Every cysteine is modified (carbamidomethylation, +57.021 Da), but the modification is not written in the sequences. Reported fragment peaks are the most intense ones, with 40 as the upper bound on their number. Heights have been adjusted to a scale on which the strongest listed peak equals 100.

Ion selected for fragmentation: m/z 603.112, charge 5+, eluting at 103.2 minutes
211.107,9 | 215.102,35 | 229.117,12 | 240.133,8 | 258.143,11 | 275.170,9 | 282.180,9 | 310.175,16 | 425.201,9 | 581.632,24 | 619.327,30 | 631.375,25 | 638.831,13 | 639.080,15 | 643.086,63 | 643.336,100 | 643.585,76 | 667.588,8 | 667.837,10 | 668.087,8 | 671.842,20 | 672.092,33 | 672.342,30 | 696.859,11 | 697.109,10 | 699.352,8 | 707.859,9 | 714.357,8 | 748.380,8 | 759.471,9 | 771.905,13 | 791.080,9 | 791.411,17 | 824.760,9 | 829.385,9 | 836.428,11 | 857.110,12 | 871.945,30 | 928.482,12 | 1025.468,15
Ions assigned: 871.945 = y15++; 619.327 = y16+++; 631.375 = y6+; 581.632 = y15+++; 791.411 = y20+++ isotope; 310.175 = b3-H2O+; 1025.468 = b9-H2O+; 771.905 = y13++; 928.482 = y16++; 857.110 = y22+++; 229.117 = b2+; 258.143 = y2-NH3+; 836.428 = y14++; 824.760 = y21+++; 791.080 = y20+++; 759.471 = y7+; 707.859 = y12++; 211.107 = b2-H2O+; 425.201 = b4-H2O+; 275.170 = y2+; 699.352 = y12-NH3++; 714.357 = int. PTKCNL; 748.380 = y19+++
ID: EVVDPTKCNLLAEKQYGFCKGSVIQK - 99%
Monoisotopic mass: 3010.5256 Da
Share of listed intensity explained: 41%
Bond coverage: 13 of 25
From protein: Alpha-2-HS-glycoprotein (AHSG, P12763)
Residues: 212-237

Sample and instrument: The study covers Homo sapiens and Mus musculus. Proteins were subjected to digestion with trypsin. Instrument = Q Exactive.